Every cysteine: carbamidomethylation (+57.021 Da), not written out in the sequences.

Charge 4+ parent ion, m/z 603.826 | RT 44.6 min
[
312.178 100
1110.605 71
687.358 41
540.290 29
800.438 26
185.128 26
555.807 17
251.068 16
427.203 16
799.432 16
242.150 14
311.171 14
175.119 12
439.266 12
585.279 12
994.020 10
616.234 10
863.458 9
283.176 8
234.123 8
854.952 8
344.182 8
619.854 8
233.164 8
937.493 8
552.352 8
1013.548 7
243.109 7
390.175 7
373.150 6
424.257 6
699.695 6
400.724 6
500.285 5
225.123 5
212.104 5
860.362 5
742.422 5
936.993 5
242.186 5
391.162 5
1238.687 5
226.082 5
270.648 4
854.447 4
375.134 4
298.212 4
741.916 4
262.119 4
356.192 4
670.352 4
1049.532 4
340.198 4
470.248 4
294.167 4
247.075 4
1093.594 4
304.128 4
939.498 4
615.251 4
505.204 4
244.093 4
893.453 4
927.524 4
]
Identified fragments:
| m/z | ion |
|---|---|
| 175.12 | y1 |
| 312.18 | y2 |
| 427.20 | y3 |
| 540.29 | y4 |
| 270.65 | y4++ |
| 687.36 | y5 |
| 344.18 | y5++ |
| 800.44 | y6 |
| 400.72 | y6++ |
| 1013.55 | y9 |
| 1110.61 | y10 |
| 555.81 | y10++ |
| 619.85 | y11++ |
| 741.92 | y13++ |
| 799.43 | y14++ |
| 994.02 | y17++ |
| 185.13 | b2 |
| 298.21 | b3 |
| 294.17 | y2-H2O |
| 939.50 | y8-NH3 |
| 854.45 | y15-H2O++ |
| 1049.53 | y18-NH3++ |
| 670.35 | b6-NH3 |
| 854.95 | b16-NH3++ |
| 212.10 | internal-PGG |
| 234.12 | internal-NF-CO |
| 242.15 | internal-IQ |
| 242.19 | internal-LK |
| 243.11 | internal-QN |
| 244.09 | internal-QD |
| 247.08 | internal-DM |
| 262.12 | internal-NF |
| 283.18 | internal-KPG |
| 311.17 | internal-PGGV |
| 340.20 | internal-KPGG |
| 356.19 | internal-IQN |
| 375.13 | internal-QDM |
| 390.18 | internal-QNF |
| 391.16 | internal-FQD |
| 424.26 | internal-PGGVL |
| 505.20 | internal-NFQD |
| 742.42 | y13++ isotope |
Proposed sequence: LAIQNFQDMLKPGGVLFIDHR (confident)
Modifications: none | Calculated monoisotopic mass: 2411.2784 Da | Share of listed intensity explained: 79% | Bonds covered: 14 of 20 | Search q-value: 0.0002 | Order taken from the database: L1-A2, N5-Q7, M9-L10, G13-V15

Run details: Species: Pocillopora acuta. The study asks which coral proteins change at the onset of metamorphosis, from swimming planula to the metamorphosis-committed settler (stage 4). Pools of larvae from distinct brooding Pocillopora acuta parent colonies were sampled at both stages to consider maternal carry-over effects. Recorded for this sample: material: whole larvae (pool of 10); time: planula larva. Proteolytic enzyme: trypsin. Spectra from Q Exactive HF, fragmentation method HCD.